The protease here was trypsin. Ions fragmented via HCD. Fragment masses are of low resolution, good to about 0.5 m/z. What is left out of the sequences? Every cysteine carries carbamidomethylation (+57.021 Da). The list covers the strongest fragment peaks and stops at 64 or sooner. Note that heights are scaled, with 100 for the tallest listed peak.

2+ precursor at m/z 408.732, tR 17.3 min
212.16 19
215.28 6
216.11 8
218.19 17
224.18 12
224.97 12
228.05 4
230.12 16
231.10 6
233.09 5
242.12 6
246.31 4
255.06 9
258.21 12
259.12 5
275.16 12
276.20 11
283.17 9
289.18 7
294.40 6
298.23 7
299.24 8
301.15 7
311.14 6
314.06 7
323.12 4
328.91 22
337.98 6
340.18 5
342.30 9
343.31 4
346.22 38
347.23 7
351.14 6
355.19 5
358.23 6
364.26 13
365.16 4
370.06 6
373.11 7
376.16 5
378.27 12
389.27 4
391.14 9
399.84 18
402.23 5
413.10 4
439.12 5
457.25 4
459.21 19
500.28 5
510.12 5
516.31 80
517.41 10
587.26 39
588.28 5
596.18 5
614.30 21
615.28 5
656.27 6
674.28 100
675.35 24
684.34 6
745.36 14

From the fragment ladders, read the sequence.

With a charge of 2+, the precursor at m/z 408.732 amounts to 815.449 Da as a neutral molecule.

In the y series, reading runs from the C-terminus and begins at water plus a proton (19.018):
y2 218.19: +199.17 = tentatively A + K/Q, order unknown
y3 289.18: +70.99 = A
y4 346.22: +57.04 = G
y5 459.21: +112.99 = L/I
y6 516.31: +57.10 = G
y7 587.26: +70.95 = A
y8 674.28: +87.02 = S
y9 745.36: +71.08 = A
From the last y ion up to MH+: 71.10 = A

b series (read from the N-terminus; start 1.007, a proton):
b ion 230.12: +229.11 = tentatively D + N, or K/Q + T, order unknown
b ion 301.15: +71.03 = A
b ion 358.23: +57.08 = G

Reading, N- to C-terminus: AASAGLGA<gap 199.17> (unresolved stretches are given as masses). I and L are not distinguished.

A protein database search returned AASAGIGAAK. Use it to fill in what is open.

199.17: AK, 199.132 by calculation
Total: 815.450 Da calculated, 815.449 Da from the precursor.

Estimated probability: 99%
Fragment annotation: b3-H2O (212.16), y2 (218.19), b3 (230.12), b4-H2O (283.17), y3 (289.18), b4 (301.15), b5-H2O (340.18), y4 (346.22), b5 (358.23), prec-H2O 2+ (399.84), y5 (459.21), a7 (500.28), y6 (516.31), y6 13C (517.41), y7 (587.26), y7 13C (588.28), y8 (674.28), y8 13C (675.35), y9 (745.36)